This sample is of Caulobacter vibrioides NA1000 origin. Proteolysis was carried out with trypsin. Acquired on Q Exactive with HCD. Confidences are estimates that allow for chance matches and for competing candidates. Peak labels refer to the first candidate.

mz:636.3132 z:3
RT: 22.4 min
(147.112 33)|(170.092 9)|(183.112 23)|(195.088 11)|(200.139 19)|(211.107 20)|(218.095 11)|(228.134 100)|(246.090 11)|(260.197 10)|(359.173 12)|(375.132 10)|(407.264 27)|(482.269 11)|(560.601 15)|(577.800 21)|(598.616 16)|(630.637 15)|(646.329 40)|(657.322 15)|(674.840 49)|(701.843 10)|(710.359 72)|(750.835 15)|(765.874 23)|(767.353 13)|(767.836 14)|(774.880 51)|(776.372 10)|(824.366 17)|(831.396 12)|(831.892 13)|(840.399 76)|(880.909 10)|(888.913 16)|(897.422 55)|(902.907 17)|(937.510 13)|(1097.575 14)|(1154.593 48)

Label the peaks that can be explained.
- 228.134: b2
- 840.399: y16^2+
- 710.359: y14^2+
- 897.422: y17^2+
- 774.880: y15^2+
- 674.840: y13^2+
- 1154.593: y11
- 646.329: y12^2+
- 147.112: y1
- 407.264: y3
- 765.874: y15-18^2+
- 577.800: y11^2+
- 211.107: b2-17
- 200.139: a2
- 824.366: b16^2+
- 598.616: y17^3+
- 888.913: y17-17^2+
- 630.637: parent-17^3+
- 750.835: b15^2+
- 560.601: y16^3+
- 1097.575: y10
- 831.892: y16-17^2+
- 359.173: b3
- 831.396: y16-18^2+
- 195.088: int. GH
- 246.090: int. NM
- 218.095: int. NM-28
- 701.843: y14-17^2+
- 375.132: int. NME
- 260.197: y2
- 880.909: b17^2+

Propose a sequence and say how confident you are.
INMEAGHGGASGRFDFLK (0.99)